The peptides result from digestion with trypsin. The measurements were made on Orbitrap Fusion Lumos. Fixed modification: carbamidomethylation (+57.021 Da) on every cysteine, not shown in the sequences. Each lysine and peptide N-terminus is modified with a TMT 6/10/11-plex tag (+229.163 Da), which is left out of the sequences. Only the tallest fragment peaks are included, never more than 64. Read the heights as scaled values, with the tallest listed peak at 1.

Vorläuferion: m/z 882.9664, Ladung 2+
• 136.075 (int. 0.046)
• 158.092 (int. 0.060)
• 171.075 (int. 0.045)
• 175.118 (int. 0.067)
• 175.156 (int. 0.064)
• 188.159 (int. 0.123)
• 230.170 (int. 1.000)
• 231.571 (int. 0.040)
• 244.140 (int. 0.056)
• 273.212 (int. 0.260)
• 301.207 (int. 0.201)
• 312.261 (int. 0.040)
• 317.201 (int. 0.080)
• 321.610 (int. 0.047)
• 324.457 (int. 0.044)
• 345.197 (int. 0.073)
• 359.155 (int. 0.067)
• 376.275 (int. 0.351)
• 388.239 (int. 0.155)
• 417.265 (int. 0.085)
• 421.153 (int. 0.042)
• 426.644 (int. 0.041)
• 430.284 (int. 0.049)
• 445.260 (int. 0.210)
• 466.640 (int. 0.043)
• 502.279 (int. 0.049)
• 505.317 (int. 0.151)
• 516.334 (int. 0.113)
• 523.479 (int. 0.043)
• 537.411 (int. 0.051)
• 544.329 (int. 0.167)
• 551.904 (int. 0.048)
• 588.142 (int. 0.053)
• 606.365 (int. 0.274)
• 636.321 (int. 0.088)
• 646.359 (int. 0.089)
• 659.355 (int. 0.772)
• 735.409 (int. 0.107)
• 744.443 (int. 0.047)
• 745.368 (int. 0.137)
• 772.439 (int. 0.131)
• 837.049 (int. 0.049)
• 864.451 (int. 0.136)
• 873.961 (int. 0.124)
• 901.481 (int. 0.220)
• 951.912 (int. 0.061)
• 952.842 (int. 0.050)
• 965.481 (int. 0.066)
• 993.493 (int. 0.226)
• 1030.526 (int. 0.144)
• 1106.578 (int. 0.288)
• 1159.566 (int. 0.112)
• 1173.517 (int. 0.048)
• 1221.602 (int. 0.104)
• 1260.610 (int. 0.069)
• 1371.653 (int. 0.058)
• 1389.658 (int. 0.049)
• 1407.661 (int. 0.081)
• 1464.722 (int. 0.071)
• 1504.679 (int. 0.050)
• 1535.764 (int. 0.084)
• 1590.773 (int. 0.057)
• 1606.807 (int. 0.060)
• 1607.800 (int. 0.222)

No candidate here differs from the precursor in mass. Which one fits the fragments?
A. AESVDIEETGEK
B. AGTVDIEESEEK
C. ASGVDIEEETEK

Selected: C, ASGVDIEEETEK.

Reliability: near certain
Fragment matches:
  376.275 y1
  505.317 y2
  606.365 y3
  735.409 y4
  864.451 y5
  993.493 y6
  1106.578 y7
  1221.602 y8
  1464.722 y11
  301.207 b1
  388.239 b2
  445.260 b3
  544.329 b4
  659.355 b5
  772.439 b6
  901.481 b7
  1030.526 b8
  1159.566 b9
  1260.610 b10
  1389.658 b11
  1371.653 b11-H2O
  273.212 a1
  417.265 a3
  516.334 a4
  744.443 a6
  873.961 precursor-H2O++
  359.155 internal SGVD
  230.170 tag ion